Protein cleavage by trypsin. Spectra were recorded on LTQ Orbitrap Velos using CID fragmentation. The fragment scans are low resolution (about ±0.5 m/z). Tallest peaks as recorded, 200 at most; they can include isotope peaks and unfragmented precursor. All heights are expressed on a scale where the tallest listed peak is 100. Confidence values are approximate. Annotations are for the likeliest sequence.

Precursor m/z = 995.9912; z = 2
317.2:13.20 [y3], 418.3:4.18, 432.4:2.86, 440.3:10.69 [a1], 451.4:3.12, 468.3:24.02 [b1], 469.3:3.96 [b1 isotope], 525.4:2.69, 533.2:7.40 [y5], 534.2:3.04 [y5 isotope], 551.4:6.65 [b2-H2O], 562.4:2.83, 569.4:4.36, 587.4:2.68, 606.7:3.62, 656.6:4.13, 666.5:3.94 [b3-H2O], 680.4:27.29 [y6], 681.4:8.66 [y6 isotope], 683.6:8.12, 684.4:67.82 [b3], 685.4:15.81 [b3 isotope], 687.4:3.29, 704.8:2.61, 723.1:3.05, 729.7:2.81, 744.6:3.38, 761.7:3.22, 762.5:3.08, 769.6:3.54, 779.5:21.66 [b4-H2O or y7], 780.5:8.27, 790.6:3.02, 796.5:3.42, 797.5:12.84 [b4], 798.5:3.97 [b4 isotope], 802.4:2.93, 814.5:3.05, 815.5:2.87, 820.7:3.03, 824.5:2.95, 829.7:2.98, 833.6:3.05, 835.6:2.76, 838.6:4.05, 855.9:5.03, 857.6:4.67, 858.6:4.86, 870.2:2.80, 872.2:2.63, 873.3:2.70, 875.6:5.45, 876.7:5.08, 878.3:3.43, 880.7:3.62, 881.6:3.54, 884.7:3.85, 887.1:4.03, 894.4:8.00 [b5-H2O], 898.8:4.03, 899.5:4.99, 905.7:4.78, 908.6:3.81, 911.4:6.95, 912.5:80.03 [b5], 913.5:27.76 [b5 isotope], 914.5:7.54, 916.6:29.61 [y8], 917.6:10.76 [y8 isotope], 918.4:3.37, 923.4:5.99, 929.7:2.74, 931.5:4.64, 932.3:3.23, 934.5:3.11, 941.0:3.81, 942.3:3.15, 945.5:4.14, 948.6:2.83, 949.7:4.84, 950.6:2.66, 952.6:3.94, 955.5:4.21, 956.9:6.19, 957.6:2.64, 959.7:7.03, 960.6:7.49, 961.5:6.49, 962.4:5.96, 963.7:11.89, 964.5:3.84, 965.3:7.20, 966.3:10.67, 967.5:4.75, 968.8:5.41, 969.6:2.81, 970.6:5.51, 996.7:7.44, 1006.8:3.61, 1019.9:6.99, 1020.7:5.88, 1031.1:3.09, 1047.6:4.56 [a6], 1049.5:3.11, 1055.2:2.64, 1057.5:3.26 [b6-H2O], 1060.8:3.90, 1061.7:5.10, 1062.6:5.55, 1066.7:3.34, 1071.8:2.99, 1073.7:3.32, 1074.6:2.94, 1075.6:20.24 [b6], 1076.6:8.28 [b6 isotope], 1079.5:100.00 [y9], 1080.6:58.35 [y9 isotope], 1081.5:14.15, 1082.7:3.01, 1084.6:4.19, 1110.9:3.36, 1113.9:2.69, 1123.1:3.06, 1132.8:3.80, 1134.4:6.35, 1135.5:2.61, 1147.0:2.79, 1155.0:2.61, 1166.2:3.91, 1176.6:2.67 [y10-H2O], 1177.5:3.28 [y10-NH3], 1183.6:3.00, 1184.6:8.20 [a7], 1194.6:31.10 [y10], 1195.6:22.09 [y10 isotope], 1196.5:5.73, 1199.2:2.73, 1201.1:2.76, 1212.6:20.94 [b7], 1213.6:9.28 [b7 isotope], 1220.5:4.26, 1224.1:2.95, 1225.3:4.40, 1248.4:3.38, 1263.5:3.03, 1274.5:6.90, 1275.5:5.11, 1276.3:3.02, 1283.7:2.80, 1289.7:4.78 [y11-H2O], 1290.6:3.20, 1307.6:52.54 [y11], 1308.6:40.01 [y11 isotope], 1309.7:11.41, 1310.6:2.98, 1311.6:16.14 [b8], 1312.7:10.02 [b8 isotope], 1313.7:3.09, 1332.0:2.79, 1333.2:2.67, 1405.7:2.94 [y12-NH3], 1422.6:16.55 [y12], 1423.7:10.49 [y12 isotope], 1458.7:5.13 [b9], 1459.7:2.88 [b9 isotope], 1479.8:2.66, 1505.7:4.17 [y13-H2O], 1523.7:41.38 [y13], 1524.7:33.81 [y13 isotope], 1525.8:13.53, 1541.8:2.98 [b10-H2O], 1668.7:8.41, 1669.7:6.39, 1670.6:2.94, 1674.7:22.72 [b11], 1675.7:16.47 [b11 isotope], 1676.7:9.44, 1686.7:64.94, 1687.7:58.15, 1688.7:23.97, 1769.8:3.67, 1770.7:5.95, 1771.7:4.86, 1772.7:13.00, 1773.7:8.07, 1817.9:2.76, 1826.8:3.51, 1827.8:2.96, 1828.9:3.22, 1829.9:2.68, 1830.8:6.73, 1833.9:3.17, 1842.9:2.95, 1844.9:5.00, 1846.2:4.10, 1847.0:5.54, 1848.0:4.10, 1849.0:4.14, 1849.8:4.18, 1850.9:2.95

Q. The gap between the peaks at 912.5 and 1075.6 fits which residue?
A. The gap amounts to 163.1; the matching residue is tyrosine (Y) at residue mass 163.1.

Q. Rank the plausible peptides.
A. [iTRAQ8plex]-YTDIDYHVFTDAAR
Probability correct: 0.99

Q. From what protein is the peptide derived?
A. GPI alpha-1,4-mannosyltransferase I, catalytic subunit (Pigm, Q9EQY6, Rattus norvegicus), residues 47 to 60.

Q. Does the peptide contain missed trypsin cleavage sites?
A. Zero missed sites.

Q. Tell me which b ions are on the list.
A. b1, b3, b4, b5, b6, b7, b8, b9 and b11.